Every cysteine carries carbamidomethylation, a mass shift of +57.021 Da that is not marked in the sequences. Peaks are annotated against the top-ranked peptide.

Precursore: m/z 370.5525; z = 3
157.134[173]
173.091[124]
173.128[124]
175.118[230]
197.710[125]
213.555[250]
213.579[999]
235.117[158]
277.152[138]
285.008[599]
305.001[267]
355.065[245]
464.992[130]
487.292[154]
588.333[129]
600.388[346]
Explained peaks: b2 = 173.091 | y1 = 175.118 | y4 = 487.292 | y5 = 600.388
Ranked matches:
1. ATVTHLIQAR (prob. 90%)
Elemental formula: C48H84N16O14
Precursor error: +0.3 ppm
Share of listed intensity explained: 20%
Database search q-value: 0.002
From protein: Gamma-glutamyl phosphate reductase (proA, P9WHV1)
Protein positions: 195-204
Observed mass: 1108.636 Da

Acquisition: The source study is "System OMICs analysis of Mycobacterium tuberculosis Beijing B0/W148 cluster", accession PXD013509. Origin (species): Mycobacterium tuberculosis. Proteogenomic and multi-omics characterisation of Mycobacterium tuberculosis strain RUS_B0, a representative of the Beijing B0/W148 cluster, compared with reference strain H37Rv. Label-free proteomics of cultured cells was combined with genome and RNA-seq data to find expression differences, correct gene start sites and identify new genes; the H37Rv proteome came from a separate dataset. The sample: material: cells; medium: Middlebrook 7H9 with OADC; extract: whole-cell lysate, in-gel trypsin digest. Proteins were cut into peptides with trypsin. For these measurements the instrument was Q Exactive.